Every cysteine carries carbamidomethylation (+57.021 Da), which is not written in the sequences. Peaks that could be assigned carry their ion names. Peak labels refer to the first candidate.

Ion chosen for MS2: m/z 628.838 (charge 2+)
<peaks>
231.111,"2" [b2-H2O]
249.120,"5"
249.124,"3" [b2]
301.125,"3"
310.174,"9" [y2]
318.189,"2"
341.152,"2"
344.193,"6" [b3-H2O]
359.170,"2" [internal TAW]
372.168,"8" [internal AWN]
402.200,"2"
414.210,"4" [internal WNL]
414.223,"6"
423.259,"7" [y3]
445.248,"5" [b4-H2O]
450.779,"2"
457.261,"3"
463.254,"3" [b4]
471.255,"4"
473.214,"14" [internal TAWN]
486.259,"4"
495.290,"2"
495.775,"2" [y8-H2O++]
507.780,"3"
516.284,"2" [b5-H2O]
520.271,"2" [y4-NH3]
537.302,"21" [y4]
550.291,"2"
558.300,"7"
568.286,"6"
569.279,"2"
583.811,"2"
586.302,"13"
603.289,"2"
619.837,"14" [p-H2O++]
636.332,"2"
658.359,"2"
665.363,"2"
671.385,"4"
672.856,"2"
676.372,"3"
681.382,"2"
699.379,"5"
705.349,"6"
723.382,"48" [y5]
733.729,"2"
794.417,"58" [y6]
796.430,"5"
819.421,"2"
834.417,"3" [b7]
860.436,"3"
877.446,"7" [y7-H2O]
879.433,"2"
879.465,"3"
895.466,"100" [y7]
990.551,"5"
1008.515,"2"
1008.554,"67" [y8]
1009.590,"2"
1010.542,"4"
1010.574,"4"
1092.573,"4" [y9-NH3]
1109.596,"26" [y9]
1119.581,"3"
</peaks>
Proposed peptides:
  FTITAWNLYK (prob. 99%)
Calculated mass: 1255.6601 Da
Matched intensity: 75%
Backbone bonds with an ion: 8 of 9
Neutral mass: 1255.661 Da
Order not fixed by the main ion series: Y9-K10

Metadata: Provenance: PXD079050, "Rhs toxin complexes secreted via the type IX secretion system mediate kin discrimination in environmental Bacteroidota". The sample analysed here came from Chryseobacterium nematophagum. Sample details: material: culture supernatant (secreted proteins); genotype: wild type; time: overnight culture; extract: TCA precipitation. Protease for the digest: trypsin. What were the spectra measured on? timsTOF HT.